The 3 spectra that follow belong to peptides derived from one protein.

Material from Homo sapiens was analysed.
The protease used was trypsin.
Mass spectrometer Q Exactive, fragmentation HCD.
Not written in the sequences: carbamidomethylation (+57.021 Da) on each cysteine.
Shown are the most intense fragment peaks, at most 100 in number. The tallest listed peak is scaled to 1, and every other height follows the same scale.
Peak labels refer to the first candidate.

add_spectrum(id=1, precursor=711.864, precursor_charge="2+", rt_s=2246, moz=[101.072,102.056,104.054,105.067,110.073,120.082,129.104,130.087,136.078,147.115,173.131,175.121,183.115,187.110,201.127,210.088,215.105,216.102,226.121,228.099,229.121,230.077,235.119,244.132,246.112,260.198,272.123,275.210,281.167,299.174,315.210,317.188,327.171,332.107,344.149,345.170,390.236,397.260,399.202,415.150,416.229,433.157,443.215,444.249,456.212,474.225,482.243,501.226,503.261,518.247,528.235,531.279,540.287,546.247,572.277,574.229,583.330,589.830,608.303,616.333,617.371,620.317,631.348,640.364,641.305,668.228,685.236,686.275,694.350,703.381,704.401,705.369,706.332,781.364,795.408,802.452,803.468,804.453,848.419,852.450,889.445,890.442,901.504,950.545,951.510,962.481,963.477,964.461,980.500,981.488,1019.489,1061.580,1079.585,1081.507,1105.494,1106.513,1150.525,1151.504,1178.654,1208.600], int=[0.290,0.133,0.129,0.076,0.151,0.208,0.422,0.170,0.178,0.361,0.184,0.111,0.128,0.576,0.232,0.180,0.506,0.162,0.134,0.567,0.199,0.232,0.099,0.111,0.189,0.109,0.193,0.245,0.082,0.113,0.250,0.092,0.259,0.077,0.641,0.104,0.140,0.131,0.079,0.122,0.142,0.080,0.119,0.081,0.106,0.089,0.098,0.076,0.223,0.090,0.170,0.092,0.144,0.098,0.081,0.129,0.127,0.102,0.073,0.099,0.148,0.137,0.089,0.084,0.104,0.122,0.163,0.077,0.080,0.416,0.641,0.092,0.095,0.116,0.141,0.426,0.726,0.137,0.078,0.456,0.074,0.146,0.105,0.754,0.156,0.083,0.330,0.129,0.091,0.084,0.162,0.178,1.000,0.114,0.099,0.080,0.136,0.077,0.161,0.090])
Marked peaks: 147.12 y1, 260.20 y2, 397.26 y3, 583.33 y4, 795.41 y6, 852.45 y7, 980.50 y8, 1079.59 y9, 540.29 y9^2, 1208.60 y10, 215.11 b2, 344.15 b3, 443.22 b4, 129.10 y1-H2O, 130.09 y1-NH3, 962.48 y8-H2O, 963.48 y8-NH3, 482.24 y8-NH3^2, 1061.58 y9-H2O, 531.28 y9-H2O^2, 187.11 a2, 101.07 immonium Q, 102.06 immonium E, 110.07 immonium H
Interpretation: DVEVQGPDWHLK
P(correct): 0.99

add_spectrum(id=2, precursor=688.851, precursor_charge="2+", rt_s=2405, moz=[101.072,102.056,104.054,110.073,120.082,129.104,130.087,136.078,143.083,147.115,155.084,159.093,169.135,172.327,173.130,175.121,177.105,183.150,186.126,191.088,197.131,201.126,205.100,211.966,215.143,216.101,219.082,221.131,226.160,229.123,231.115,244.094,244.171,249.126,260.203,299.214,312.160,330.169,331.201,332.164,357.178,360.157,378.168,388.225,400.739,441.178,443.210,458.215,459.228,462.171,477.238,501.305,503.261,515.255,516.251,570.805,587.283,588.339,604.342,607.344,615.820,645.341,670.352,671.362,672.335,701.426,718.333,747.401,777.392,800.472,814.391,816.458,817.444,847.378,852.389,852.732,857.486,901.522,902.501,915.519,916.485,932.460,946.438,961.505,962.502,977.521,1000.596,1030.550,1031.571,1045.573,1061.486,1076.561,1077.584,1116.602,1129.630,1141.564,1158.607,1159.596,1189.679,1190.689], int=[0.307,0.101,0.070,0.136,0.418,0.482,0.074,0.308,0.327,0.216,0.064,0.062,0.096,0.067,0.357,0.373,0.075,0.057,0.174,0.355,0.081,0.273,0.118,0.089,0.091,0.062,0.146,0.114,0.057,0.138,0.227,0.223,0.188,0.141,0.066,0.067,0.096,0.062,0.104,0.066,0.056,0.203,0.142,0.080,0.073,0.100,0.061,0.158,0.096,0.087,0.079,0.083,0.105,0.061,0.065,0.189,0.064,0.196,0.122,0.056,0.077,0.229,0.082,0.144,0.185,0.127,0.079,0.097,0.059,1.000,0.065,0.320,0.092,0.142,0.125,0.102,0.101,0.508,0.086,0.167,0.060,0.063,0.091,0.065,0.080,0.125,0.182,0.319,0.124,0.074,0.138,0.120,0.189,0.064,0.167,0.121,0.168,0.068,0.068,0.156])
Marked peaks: 147.12 y1, 244.17 y2, 331.20 y3, 388.23 y4, 501.31 y5, 588.34 y6, 701.43 y7, 816.46 y8, 915.52 y9, 1030.55 y10, 1158.61 y11, 645.34 y12^2, 219.08 b2, 462.17 b4, 129.10 y1-H2O, 130.09 y1-NH3, 226.16 y2-H2O, 1141.56 y11-NH3, 570.81 y11-H2O^2, 191.09 a2, 101.07 immonium Q, 104.05 immonium M
Interpretation: SMQDVDLSLGSPK
P(correct): 0.99

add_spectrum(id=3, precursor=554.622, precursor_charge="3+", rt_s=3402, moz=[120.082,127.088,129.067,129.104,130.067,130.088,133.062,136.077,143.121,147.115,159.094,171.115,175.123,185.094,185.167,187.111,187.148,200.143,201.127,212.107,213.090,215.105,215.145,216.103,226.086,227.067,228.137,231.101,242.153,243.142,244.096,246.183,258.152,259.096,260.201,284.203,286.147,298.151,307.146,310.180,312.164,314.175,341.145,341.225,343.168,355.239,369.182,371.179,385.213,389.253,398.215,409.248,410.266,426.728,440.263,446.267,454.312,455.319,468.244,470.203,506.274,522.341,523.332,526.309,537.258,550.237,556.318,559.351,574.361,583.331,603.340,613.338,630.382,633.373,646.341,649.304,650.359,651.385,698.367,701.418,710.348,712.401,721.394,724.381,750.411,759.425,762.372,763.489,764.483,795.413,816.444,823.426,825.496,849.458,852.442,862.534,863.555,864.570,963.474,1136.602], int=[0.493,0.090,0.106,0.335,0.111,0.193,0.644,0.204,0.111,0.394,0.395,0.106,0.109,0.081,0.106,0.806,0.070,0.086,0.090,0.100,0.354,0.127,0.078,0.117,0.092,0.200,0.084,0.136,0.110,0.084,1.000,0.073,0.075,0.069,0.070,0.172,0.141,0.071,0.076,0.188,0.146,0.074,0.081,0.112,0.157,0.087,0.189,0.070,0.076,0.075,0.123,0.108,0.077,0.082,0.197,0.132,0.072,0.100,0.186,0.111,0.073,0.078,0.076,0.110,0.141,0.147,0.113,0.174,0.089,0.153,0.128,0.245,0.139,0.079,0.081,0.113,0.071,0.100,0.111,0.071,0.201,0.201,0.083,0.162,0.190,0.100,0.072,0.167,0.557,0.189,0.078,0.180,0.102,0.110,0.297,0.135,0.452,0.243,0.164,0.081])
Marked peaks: 147.12 y1, 260.20 y2, 583.33 y4, 698.37 y5, 795.41 y6, 398.22 y6^2, 852.44 y7, 426.73 y7^2, 1136.60 y10, 724.38 y13^2, 215.11 b2, 312.16 b3, 129.10 y1-H2O, 130.09 y1-NH3, 963.47 y8-NH3, 187.11 a2, 369.18 PDVG internal, 159.09 immonium W
Interpretation: DVPDVGVQGPDWHLK
P(correct): 0.99

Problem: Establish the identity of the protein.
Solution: Neuroblast differentiation-associated protein AHNAK (AHNAK, Q09666).